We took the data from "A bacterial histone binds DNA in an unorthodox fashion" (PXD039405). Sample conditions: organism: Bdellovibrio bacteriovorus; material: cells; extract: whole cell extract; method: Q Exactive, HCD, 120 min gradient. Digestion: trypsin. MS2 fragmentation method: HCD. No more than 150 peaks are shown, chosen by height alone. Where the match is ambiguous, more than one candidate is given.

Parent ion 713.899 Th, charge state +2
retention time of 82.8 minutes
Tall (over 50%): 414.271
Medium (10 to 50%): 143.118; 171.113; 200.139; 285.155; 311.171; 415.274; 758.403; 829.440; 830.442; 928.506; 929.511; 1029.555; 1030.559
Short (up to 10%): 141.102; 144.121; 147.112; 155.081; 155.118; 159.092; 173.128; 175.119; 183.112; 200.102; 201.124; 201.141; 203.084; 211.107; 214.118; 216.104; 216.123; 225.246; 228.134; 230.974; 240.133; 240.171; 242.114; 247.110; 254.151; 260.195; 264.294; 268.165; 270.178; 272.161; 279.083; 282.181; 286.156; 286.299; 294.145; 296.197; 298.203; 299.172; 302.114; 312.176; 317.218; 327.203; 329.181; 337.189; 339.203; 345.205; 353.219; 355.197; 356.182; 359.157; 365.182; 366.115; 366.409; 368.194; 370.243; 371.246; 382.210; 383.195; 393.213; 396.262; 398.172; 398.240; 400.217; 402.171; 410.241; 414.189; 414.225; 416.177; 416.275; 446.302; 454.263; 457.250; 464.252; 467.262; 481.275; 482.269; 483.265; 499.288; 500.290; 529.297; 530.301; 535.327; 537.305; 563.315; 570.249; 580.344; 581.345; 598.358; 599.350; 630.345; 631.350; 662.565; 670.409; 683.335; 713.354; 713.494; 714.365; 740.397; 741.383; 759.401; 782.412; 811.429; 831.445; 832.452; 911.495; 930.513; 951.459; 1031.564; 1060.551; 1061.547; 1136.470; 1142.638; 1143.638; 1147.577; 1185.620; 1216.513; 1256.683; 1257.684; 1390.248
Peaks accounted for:
a2 143.12
a2 isotope 144.12
y1 147.11
internal PG 155.08
b2 171.11
internal TV-CO 173.13
internal TV-H2O 183.11
internal AQ 200.10
internal NL-CO 200.14
internal TV 201.12
internal NL-CO isotope 201.14
internal VN 214.12
internal NL 228.13
internal TVA-H2O 254.15
y2 260.20
internal PGI 268.17
internal TVA 272.16
b3 285.16
b3 isotope 286.16
internal VAQ 299.17
internal NLT-H2O 311.17
internal NLT-H2O isotope 312.18
y3 317.22
internal VNL 327.20
internal NLT 329.18
a4 370.24
a4 isotope 371.25
internal DPGI 383.20
y4-H2O 396.26
b4 398.24
internal TVAQ 400.22
y4 414.27
y4 isotope 415.27
internal AQTD 416.18
y4 2nd isotope 416.28
b5-H2O 481.28
b5 499.29
b5 isotope 500.29
y5 529.30
y5 isotope 530.30
y11-NH3(2+) 563.32
b6-H2O 580.34
b6-H2O isotope 581.35
b6 598.36
y6 630.35
y6 isotope 631.35
y7-H2O 740.40
y7-NH3 741.38
y7 758.40
y7 isotope 759.40
y8-H2O 811.43
y8 829.44
y8 isotope 830.44
y8 2nd isotope 831.45
y8 3rd isotope 832.45
y9 928.51
y9 isotope 929.51
y9 2nd isotope 930.51
y10 1029.56
y10 isotope 1030.56
y10 2nd isotope 1031.56
y11 1142.64
y11 isotope 1143.64
y12 1256.68
y12 isotope 1257.68
Best candidate: AVNLTVAQTDPGIK
Probability: 99%
PTMs: none
Chemical formula: C62H107N17O21
Monoisotopic mass: 1425.7827 Da
Bond coverage: 12 of 13
Precursor neutral mass: 1425.783 Da